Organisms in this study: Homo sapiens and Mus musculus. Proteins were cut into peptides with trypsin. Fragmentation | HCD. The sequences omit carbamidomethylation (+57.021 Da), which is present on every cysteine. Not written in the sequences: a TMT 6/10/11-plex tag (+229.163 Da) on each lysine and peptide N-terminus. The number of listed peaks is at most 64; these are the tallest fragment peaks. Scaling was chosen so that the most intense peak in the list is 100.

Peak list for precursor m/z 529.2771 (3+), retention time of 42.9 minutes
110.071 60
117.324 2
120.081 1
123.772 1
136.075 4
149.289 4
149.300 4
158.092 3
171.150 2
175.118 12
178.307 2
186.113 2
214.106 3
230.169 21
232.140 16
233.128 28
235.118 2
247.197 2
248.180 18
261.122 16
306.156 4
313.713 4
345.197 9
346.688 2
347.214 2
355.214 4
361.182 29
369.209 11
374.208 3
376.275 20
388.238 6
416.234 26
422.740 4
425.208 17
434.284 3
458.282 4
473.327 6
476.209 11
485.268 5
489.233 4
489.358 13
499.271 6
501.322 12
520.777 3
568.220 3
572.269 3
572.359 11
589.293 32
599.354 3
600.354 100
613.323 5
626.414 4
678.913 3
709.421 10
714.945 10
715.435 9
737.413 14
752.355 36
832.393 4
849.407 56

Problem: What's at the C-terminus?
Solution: Arginine, R.

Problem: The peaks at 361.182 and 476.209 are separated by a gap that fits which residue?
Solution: The step is 115.027; aspartate (D) has residue mass 115.027 and matches it.

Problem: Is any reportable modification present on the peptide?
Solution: No, there is none to report.

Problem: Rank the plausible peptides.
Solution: DALAHPYLDEGR
Match confidence: high

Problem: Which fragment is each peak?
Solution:
ion	m/z
y1	175.12
y2	232.14
y3	361.18
y4	476.21
y5	589.29
y6	752.36
y7	849.41
y7^2+	425.21
b1	345.20
b2	416.23
b4	600.35
b5	737.41
b5^2+	369.21
b7^2+	499.27
b9^2+	613.32
y1-NH3	158.09
y5-NH3	572.27
a2	388.24
a3	501.32
a4	572.36
a5	709.42
int(PY-CO)	233.13
int(HP)	235.12
int(PY)	261.12
int(AHP)	306.16
int(PYL)	374.21
int(PYLD)	489.23
imm H	110.07
imm Y	136.08
intact tag	230.17